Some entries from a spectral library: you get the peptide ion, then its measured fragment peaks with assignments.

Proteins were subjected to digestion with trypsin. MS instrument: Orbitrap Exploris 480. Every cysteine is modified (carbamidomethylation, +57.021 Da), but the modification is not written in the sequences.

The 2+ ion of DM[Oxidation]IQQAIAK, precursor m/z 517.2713
120.08 14
129.10 17 y1-H2O
130.09 7 y1-NH3
143.12 28
147.11 13 y1
151.89 7
171.11 19
175.12 11
182.04 30
190.71 8
218.15 17 y2
226.55 100
246.04 10
263.07 17 b2
494.08 8
530.33 9 y5
636.35 11
658.39 10 y6
750.39 30
771.46 16 y7
863.47 29
865.46 9
987.97 8
Reliability: 99%

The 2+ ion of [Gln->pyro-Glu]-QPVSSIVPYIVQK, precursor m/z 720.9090
123.01 4
136.08 6 imm Y
147.11 12 y1
159.11 9 internal VS-CO
169.10 7 internal VS-H2O
170.56 5
181.10 7 a2
187.11 10 internal VS
209.09 19 b2
226.54 49
228.13 9 internal VQ
233.13 6 internal PY-CO
242.15 5
257.16 9 y2-H2O
258.14 6 y2-NH3
261.12 19 internal PY
270.14 7 internal SSI-H2O
275.17 17 y2
280.17 44 a3
288.16 10 internal SSI
308.16 12 b3
367.20 6 a4
374.20 15
374.24 24 y3
377.18 14 b4-H2O
395.19 33 b4
396.20 6
441.01 5
445.29 7
446.20 41
464.21 25 b5-H2O
473.27 22 internal IVPY
487.32 7 y4
504.31 5
572.35 6
577.30 19 b6-H2O
601.33 5 internal PYIVQ
650.39 5 y5
747.44 100 y6
846.51 48 y7
959.60 10 y8
1046.61 8 y9
1133.63 6
Reliability: 99%